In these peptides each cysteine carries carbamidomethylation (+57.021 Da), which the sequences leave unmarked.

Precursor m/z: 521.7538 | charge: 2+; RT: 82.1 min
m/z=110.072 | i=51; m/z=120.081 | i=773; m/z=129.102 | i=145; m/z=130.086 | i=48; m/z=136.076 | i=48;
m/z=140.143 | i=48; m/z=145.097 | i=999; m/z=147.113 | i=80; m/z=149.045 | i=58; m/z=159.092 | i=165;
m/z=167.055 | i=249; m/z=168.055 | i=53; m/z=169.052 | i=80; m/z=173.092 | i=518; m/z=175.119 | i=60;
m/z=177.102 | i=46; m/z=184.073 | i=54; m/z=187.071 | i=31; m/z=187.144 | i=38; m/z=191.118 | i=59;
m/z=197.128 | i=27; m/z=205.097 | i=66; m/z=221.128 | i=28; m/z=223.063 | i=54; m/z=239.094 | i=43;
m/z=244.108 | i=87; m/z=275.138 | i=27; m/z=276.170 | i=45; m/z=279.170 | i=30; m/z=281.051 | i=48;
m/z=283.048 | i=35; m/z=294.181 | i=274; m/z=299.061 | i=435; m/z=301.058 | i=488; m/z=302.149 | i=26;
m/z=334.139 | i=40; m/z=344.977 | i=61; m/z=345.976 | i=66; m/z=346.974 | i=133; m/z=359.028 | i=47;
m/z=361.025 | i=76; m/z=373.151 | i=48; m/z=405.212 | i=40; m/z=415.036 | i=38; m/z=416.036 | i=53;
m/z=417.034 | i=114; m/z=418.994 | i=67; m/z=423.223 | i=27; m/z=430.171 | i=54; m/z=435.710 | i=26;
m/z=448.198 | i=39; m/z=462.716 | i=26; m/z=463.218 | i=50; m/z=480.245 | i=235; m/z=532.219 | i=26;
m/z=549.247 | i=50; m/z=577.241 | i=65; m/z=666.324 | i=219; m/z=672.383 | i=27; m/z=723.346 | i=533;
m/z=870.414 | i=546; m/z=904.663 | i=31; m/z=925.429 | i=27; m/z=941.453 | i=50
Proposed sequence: TAFGWGEFK - 0.99
PTMs: none
Precursor error: +1.0 ppm
Cleavages seen: 8 of 8
Protein match: Src homology-3 domain (A0A0F7SLA8)
Protein's organism: Phaffia rhodozyma
Measured neutral mass: 1041.493 Da
Order not shown by the fragments: none
Identified fragments: imm F 120.081; y1-H2O+ 129.102; y1-NH3+ 130.086; a2+ 145.097; y1+ 147.113; imm W 159.092; b2+ 173.092; internal FG-CO 177.102; internal GE 187.071; internal FG 205.097; internal GW 244.108; y2-H2O+ 276.170; y2+ 294.181; b3-H2O+ 302.149; internal GEF 334.139; internal WGE 373.151; y3-H2O+ 405.212; y3+ 423.223; internal GWGE 430.171; y7++ 435.710; internal FGWG 448.198; y8-NH3++ 462.716; y4-NH3+ 463.218; y4+ 480.245; y5+ 666.324; y6+ 723.346; y7+ 870.414; y8+ 941.453

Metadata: Organism(s): Phaffia rhodozyma. Sample conditions: strain: CBS 6938; material: cells; time: 12 h culture; extract: K-ε-GG ubiquitin remnant peptide enrichment. The protease used was trypsin. Fragmentation: HCD; instrument: Q Exactive HF-X.